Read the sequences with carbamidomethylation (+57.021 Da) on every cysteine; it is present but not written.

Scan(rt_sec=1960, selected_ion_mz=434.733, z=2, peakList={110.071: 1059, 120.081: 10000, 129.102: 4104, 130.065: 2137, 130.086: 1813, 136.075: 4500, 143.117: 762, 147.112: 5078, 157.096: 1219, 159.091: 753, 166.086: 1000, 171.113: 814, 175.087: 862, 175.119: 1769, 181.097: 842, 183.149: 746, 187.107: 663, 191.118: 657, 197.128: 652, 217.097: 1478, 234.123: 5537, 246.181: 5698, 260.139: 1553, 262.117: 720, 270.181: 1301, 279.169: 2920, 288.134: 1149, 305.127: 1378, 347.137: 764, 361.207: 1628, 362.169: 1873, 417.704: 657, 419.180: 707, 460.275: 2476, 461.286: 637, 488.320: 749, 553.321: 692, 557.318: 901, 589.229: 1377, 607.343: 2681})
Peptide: NFFVDVK
Assignment confidence: 0.99
Alternative assignments: none in contention
Elemental formula: C42H61N9O11 | Theoretical neutral mass: 867.4491 Da | Explained intensity: 55% | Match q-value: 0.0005 | Precursor neutral mass: 867.451 Da
Identified fragments:
- 120.081: imm F
- 129.102: y1-18
- 130.086: y1-17
- 147.112: y1
- 234.123: a2
- 246.181: y2
- 262.117: b2
- 361.207: y3
- 362.169: FVD internal
- 460.275: y4
- 607.343: y5

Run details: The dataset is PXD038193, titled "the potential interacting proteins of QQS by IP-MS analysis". Organism: Arabidopsis thaliana. Conditions of this sample: material: anthers; time: flower stage 12-15; genotype: QQS overexpression (35S:QQS-Flag); extract: anti-FLAG immunoprecipitation. Enzyme used for proteolysis: trypsin. Peptides were fragmented with HCD and the spectra were recorded on LTQ.